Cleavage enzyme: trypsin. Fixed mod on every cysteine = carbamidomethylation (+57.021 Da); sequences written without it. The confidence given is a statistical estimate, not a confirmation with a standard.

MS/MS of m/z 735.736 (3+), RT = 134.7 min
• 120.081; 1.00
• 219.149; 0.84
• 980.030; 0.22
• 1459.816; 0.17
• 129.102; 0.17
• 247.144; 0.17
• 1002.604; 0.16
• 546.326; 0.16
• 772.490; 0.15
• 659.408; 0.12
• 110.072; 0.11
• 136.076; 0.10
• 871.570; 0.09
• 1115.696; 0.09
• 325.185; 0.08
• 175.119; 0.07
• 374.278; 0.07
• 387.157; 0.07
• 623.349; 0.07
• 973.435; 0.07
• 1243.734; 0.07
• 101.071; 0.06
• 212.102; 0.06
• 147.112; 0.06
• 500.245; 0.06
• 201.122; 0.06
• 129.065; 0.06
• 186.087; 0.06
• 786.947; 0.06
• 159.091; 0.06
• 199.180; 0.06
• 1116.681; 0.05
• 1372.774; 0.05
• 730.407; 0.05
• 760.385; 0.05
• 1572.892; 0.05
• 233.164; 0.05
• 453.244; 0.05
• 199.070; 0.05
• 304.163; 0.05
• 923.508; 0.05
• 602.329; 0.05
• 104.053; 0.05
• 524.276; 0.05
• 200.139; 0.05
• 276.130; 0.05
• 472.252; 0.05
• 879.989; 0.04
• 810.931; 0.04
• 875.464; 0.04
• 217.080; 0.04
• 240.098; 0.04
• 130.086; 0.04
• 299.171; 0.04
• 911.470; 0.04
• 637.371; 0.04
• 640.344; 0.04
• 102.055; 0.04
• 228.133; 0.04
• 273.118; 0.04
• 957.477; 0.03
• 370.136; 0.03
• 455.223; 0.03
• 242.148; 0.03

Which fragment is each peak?
y1 = 147.112, y3 = 374.278, y5 = 546.326, y6 = 659.408, y7 = 772.490, y8 = 871.570, y9 = 1002.604, y10 = 1115.696, y11 = 1243.734, y12 = 1372.774, y13 = 1459.816, y13^2 = 730.407, y14 = 1572.892, y14^2 = 786.947, y19^2 = 980.030, b2 = 247.144, b3 = 304.163, y1-H2O = 129.102, y1-NH3 = 130.086, a2 = 219.149, internal GQ = 186.087, internal SE-H2O = 199.070, internal IS = 201.122, internal SE = 217.080, internal QI = 242.148, internal SGQ = 273.118, internal GQI = 299.171, Q immonium = 101.071, E immonium = 102.055, M immonium = 104.053, F immonium = 120.081

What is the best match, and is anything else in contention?
FVGGSGQISEQIMVLLGDKVK, probability 99%

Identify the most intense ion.
The peak at m/z 120.081 is F immonium: the immonium ion of phenylalanine.

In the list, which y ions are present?
y1, y3, y5, y6, y7, y8, y9, y10, y11, y12, y13, y14 and y19.

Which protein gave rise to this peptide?
Amine oxidase [flavin-containing] A (Maoa, Q64133), residues 219 to 239.